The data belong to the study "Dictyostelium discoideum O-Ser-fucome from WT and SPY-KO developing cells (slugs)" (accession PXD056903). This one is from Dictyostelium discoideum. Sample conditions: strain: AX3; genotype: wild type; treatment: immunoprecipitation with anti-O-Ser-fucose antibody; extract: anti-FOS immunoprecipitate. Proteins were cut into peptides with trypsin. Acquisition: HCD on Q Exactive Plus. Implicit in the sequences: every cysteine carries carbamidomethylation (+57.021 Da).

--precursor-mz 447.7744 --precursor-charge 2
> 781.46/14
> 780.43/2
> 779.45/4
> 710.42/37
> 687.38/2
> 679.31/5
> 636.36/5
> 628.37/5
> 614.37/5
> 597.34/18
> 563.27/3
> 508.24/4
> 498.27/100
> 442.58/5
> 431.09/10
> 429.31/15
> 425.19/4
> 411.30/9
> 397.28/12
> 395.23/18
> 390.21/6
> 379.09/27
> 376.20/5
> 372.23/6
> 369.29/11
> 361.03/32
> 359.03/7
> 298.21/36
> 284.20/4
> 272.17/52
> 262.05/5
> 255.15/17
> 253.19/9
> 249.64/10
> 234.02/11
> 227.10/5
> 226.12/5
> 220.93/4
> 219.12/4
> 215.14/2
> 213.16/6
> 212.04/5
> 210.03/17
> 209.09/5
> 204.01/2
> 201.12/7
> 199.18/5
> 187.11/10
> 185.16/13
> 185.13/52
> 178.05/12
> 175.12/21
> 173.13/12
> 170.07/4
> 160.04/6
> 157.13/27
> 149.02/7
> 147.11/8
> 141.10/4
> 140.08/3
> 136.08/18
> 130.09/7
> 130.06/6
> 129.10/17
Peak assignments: y4 (498.27), y2 (272.17), b2 (185.13), y6 (710.42), b3 (298.21), a2 (157.13), y1 (175.12), y5 (597.34), y2-NH3 (255.15), y7 (781.46), int(LV-CO) (185.16), b4 (397.28), a4 (369.29), y4++ (249.64), int(LV) (213.16), int(PE) (227.10), int(PE-H2O) (209.09), int(ALV) (284.20)
Proposed sequence: IALVPEPR [firm, 99%]
Mods: none
Elemental formula: C41H71N11O11
Matched intensity: 54%
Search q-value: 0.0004
Taxon: Dictyostelium discoideum
Order taken from the database: P5-E6